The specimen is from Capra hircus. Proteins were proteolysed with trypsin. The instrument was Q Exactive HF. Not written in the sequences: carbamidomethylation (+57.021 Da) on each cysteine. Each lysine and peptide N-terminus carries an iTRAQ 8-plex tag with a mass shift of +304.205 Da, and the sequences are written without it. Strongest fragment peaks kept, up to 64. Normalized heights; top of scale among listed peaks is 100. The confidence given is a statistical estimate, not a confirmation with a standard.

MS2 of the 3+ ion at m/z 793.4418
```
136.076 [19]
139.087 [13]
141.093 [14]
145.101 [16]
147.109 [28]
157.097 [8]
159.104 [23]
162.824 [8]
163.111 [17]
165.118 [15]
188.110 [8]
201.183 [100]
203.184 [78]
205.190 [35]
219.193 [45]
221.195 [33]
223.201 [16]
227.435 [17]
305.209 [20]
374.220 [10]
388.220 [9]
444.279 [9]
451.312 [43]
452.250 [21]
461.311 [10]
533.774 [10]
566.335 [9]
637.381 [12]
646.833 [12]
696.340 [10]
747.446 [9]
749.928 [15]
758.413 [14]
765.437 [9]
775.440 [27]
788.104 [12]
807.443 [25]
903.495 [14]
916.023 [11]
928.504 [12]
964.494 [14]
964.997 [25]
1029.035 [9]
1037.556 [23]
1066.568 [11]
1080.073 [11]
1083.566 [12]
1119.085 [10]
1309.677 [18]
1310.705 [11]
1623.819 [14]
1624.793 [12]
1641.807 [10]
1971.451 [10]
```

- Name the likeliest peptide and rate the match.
  RNAEQYKDQADK
Posterior probability: 99%

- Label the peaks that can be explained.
  136.076 Imm-Y, 305.209 whole tag, 374.220 y4-H2O++, 388.220 b4++, 451.312 y1, 452.250 b5++, 461.311 b1, 533.774 b6++, 566.335 y2, 637.381 y3, 749.928 b7++, 758.413 b4-NH3, 765.437 y4, 775.440 b4, 807.443 b8++, 903.495 b5, 964.494 b11++, 964.997 b11++ 13C, 1066.568 b6

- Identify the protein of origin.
  Myosin-9 (A0A8C2N6Z5), residues 1943 to 1954 (not unique: other genes encoding it, 5).